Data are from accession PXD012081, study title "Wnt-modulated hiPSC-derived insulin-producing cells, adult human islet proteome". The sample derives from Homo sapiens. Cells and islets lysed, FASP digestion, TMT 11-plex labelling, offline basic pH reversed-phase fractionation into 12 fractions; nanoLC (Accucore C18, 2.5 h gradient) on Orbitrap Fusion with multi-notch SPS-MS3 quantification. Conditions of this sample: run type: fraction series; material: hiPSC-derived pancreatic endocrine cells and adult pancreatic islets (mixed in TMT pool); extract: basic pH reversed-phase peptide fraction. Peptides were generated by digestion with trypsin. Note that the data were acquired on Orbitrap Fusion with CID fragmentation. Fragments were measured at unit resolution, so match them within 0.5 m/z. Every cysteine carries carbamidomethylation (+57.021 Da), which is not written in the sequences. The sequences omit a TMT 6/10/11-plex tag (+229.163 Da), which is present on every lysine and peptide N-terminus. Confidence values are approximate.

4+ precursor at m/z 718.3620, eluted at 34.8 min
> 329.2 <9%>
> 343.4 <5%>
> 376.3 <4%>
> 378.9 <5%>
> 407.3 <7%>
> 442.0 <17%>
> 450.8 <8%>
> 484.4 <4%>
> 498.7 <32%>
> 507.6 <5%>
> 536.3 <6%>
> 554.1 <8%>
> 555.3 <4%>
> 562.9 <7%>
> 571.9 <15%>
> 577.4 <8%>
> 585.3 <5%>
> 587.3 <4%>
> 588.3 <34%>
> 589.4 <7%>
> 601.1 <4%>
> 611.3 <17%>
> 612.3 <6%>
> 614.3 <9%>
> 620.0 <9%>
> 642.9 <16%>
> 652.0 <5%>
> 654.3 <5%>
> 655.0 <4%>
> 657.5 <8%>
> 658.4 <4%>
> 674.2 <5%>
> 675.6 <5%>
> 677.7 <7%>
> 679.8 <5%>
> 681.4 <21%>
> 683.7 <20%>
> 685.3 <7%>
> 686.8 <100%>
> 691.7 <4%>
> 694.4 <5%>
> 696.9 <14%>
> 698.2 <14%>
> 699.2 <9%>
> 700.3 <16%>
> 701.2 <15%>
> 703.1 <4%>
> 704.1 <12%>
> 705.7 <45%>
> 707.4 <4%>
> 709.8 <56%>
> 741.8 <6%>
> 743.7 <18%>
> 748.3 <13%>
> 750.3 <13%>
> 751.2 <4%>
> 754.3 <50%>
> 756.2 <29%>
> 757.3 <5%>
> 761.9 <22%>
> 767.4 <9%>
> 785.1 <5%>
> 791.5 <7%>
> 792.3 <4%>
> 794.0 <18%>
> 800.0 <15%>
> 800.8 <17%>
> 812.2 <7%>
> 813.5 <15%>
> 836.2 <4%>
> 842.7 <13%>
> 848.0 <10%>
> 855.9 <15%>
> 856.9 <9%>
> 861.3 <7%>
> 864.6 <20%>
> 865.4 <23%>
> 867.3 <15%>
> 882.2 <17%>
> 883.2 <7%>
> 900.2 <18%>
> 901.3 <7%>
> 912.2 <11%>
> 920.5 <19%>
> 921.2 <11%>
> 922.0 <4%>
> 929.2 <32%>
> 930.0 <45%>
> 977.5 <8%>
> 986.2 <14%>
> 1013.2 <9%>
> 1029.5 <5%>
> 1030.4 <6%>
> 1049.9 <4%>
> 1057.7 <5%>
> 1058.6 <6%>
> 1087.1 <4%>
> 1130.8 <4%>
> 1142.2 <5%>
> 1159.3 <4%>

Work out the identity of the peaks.
329.2: y3 | 554.1: y5 | 611.3: y6 | 698.2: y7 | 812.2: y8 | 642.9: y10^2 | 743.7: y12^2 | 800.8: y13^2 | 865.4: y14^2 | 929.2: y15^2 | 620.0: y15^3 | 986.2: y16^2 | 1029.5: y17^2 | 705.7: y18^3 | 1142.2: y20^2 | 761.9: y20^3 | 588.3: b3 | 685.3: b4 | 813.5: b6 | 750.3: b12^2 | 794.0: b13^2 | 1087.1: b16^2 | 686.8: y11^2 or y17^3 | 555.3: y5 13C | 589.4: b3 13C | 612.3: y6 13C

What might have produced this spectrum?
TQEPAGSLEENNSDKNSGPQGPR
How sure: 99%

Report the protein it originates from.
Cyclin-dependent kinase 12 (CDK12, Q9NYV4), residues 1220 to 1242.

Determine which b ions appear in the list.
b3, b4, b6, b12, b13 and b16.

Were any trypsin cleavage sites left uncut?
1, on the C-terminal side of K15.

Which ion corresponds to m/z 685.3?
m/z 685.3 is labelled b4, which refers to the first 4 residues (TQEP), charge 1+.